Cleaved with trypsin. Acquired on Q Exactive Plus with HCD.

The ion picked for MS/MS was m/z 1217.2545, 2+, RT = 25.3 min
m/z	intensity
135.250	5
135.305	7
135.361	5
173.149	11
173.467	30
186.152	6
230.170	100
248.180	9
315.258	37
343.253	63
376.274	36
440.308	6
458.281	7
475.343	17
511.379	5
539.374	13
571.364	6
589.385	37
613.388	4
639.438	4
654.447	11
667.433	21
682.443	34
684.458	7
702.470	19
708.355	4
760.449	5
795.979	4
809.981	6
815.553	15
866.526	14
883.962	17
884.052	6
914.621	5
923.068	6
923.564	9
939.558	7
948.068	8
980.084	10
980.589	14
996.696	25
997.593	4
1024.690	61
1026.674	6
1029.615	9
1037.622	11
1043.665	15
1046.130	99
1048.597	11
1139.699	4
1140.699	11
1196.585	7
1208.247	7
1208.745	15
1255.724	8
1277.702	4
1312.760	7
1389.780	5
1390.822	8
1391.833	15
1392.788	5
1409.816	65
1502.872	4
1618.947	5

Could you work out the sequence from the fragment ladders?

Precursor: m/z 1217.2545; charge: 2+; neutral mass: 2432.494 Da.

The y series goes from the C-terminus, and its starting value is water plus a proton (19.018):
y1 376.274: +357.256 = K(+229.16)
y2 475.343: +99.069 = V
y3 589.385: +114.042 = N
y4 702.470: +113.085 = L/I
y5 815.553: +113.083 = L/I
y6 914.621: +99.068 = V
y7 1043.665: +129.044 = E
y(n) 1312.760: +269.095 = residues not identified by this step
y(n) 1409.816: +97.056 = P
Last y -> MH+ (whole peptide): 1023.69 = residues not identified by this step

The b series goes from the N-terminus, and its starting value is a proton (1.007):
b1 343.253: +342.246 = L/I with the terminal +229.16
b2 440.308: +97.055 = P
b3 539.374: +99.066 = V
b4 667.433: +128.059 = Q
b5 1024.690: +357.257 = K(+229.16)
b(n) 1618.947: +594.257 = residues not identified by this step

Reading, N- to C-terminus: [TMT6plex]-LPVQK[TMT6plex]P[gap 269.095]EVLLNVK[TMT6plex] (unresolved stretches are given as masses). I and L are not distinguished.

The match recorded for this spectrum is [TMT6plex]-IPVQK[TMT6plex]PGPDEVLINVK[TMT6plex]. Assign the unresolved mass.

269.095 = GPD (calculated 269.101)
Calculated mass 2432.498 Da; observed 2432.494 Da.

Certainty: confident
Fragment assignments: 230.170 cleaved tag | 1046.130 y15++ | 1409.816 y11 | 343.253 b1 | 1024.690 b5 | 315.258 a1 | 589.385 y3 | 376.274 y1 | 682.443 internal-PVQK[TMT6plex] | 996.696 a5 | 667.433 b4 | 702.470 y4 | 475.343 y2 | 815.553 y5 | 1043.665 y7 | 1208.745 prec-NH3++ | 866.526 b12++ | 980.589 b14++ isotope | 539.374 b3 | 1037.622 y15-NH3++ | 980.084 b14++ | 923.564 b13++ isotope | 1029.615 b15++ | 948.068 y13++ | 1312.760 y10 | 939.558 y13-NH3++ | 1208.247 prec-H2O++ | 684.458 y4-H2O | 809.981 b11++ | 923.068 b13++ | 440.308 b2 | 760.449 b10++ | 511.379 a3 | 1618.947 b11 | 1392.788 y11-NH3 | 914.621 y6 | 639.438 a4